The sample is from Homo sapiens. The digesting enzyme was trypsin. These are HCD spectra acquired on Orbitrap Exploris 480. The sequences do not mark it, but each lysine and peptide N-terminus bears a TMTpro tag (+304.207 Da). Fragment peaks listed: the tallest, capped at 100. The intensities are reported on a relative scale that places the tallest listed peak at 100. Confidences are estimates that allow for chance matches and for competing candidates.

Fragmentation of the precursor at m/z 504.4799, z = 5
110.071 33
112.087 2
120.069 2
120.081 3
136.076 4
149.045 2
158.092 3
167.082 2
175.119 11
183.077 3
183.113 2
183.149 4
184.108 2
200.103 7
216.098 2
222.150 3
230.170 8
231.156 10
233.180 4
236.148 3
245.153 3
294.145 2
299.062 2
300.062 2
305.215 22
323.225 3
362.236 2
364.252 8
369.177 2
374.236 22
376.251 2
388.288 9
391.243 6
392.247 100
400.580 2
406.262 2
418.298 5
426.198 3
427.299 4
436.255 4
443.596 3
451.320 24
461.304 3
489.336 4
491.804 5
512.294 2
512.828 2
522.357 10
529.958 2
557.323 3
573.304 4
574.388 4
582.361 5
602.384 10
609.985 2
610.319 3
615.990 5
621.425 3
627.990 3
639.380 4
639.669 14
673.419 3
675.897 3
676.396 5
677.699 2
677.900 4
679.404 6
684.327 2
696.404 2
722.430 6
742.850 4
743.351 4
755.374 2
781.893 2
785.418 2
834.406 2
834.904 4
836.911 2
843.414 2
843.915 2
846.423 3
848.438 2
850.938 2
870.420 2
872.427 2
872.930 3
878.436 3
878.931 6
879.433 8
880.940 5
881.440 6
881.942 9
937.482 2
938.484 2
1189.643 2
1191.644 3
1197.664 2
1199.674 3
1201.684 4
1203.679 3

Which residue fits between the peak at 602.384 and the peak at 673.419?
The peaks are 71.035 apart, matching alanine (A) with residue mass 71.037.

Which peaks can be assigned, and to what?
451.32 -> y1 +K; 522.36 -> y2 +A; 621.43 -> y3 +V; 400.58 -> y7(3+); 443.60 -> y8(3+) +E; 573.30 -> y11(3+) +MEE; 615.99 -> y12(3+) +Q; 639.67 -> y13(3+) +A; 392.25 -> b1 +S; 602.38 -> b3 +PL; 673.42 -> b4 +A; 785.42 -> y10-17(2+); 850.94 -> y11-17(2+); 364.25 -> a1; 461.30 -> a2; 574.39 -> a3; 200.10 -> int. AQ; 110.07 -> Imm-H; 112.09 -> Imm-R-17; 305.22 -> whole tag

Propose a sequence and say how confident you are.
SPLAQMEEERREHVAK (near certain)

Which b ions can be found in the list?
b1, b3 and b4.